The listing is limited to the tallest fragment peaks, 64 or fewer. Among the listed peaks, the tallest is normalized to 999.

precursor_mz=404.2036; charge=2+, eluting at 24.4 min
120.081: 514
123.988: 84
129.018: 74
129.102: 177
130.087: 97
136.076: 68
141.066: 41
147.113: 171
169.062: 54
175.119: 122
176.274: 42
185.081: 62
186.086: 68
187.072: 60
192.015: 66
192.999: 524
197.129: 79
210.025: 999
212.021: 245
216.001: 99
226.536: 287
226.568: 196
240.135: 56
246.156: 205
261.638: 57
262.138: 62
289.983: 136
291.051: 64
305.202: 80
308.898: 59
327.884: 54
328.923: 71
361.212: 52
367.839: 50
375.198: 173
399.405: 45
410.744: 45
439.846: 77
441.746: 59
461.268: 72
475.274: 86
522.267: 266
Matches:
1) EGVFEAR, probability 0.95
Modifications: none | Elemental formula: C35H54N10O12 | Calculated mass: 806.3923 Da | Mass error: +0.5 ppm | Share of listed intensity explained: 25% | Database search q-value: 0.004 | Precursor neutral mass: 806.393 Da | Order not fixed by the main ion series: E1-G2
Fragment assignments:
| m/z | ion |
|---|---|
| 120.081 | imm F |
| 169.062 | b(2)-H2O |
| 175.119 | y(1) |
| 187.072 | b(2) |
| 246.156 | y(2) |
| 261.638 | y(4)++ |
| 375.198 | y(3) |
| 522.267 | y(4) |

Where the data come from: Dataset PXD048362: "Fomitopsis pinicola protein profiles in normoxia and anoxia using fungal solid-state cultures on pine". The biological source of the sample is Fomitopsis pinicola. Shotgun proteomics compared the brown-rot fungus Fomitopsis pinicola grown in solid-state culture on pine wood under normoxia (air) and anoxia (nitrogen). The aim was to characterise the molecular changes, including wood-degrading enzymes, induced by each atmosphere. Digested with trypsin. The instrument was Orbitrap Exploris 480.